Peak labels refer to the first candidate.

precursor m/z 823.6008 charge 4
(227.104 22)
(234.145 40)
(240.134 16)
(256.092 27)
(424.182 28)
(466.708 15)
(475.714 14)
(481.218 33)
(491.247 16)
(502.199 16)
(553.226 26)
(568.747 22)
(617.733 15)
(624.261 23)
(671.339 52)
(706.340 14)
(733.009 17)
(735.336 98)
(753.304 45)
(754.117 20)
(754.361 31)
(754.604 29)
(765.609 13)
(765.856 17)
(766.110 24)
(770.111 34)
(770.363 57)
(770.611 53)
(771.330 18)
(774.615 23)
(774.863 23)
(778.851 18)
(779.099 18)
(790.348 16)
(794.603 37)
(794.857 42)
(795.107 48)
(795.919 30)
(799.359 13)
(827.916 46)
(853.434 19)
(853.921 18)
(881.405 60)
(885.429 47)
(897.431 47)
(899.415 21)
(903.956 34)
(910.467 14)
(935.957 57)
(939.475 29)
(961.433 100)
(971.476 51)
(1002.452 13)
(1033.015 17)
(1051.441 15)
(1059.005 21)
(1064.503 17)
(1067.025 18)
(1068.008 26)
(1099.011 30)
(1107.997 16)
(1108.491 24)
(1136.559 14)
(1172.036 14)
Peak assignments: none made
Top candidate: no peptide assigned
Neutral mass: 3290.374 Da

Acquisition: Source species: Homo sapiens. Conditions of this sample: strain: EndoC-betaH3; material: cell lysate immunoprecipitate; treatment: glucose 5 mM; extract: co-immunoprecipitation eluate, in-gel digest.